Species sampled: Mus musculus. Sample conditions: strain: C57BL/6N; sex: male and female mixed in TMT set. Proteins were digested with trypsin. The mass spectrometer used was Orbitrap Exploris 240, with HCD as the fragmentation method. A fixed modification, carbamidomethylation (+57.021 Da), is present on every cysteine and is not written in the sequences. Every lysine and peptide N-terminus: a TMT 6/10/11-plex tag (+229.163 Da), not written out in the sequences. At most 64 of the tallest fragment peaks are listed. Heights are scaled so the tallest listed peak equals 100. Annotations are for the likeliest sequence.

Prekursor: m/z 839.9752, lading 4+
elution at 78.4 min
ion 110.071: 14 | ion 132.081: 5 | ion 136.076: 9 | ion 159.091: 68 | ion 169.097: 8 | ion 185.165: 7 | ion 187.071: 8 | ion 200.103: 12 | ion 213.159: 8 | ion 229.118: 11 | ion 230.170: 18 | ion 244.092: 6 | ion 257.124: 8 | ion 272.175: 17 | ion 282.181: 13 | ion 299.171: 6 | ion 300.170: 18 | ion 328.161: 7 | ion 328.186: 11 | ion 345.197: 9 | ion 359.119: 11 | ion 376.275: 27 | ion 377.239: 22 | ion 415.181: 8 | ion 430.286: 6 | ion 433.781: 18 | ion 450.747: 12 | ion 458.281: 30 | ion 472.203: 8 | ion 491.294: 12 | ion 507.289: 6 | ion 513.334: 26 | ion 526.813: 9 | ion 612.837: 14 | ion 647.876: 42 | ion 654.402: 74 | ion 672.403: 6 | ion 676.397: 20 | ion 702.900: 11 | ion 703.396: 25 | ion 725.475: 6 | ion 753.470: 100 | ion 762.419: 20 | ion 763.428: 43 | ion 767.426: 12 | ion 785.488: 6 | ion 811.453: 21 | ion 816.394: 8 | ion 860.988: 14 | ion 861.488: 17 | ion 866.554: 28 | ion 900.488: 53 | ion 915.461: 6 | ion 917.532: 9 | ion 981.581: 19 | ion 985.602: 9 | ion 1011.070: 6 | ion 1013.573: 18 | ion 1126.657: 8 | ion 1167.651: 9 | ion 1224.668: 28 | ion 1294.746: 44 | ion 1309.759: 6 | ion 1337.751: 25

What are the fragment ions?
753.470 is b5; 654.402 is b4; 159.091 is Imm-W; 900.488 is y5; 1294.746 is y9; 763.428 is y4; 647.876 is y9^2; 458.281 is b2; 866.554 is b6; 1224.668 is b10; 376.275 is y1; 513.334 is y2; 703.396 is y10-NH3^2; 1337.751 is b11; 811.453 is y12^2; 676.397 is y3; 981.581 is b7; 300.170 is internal LW; 230.170 is whole tag; 1013.573 is y6; 861.488 is y13^2 iso1; 272.175 is internal LW-CO; 860.988 is y13^2; 110.071 is Imm-H; 282.181 is internal PAL; 200.103 is internal AQ; 450.747 is y5^2; 767.426 is y11-NH3^2; 702.900 is y10-H2O^2; 328.186 is internal VID; 229.118 is internal ID; 359.119 is internal DADG; 917.532 is y14^2; 136.076 is Imm-Y; 1167.651 is b9; 345.197 is b1; 169.097 is internal PA; 187.071 is internal DA; 415.181 is internal IDAD; 213.159 is internal VI; 1126.657 is y7; 257.124 is internal QQ; 328.161 is internal AQQ; 185.165 is internal VI-CO; 299.171 is internal VAQ; 244.092 is internal ADG; 507.289 is y6^2; 1309.759 is a11; 430.286 is a2; 725.475 is a5

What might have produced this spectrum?
DIPVVIDADGLWLVAQQPALIHSYHK
Assignment confidence: firm
Likely interfering peptide: VQDDEVGDGTTSVTVLAAELLR/3 at m/z 839.78, with 672.403 is y6; 785.488 is y7; 816.394 is b5; 915.461 is b6; 985.602 is y9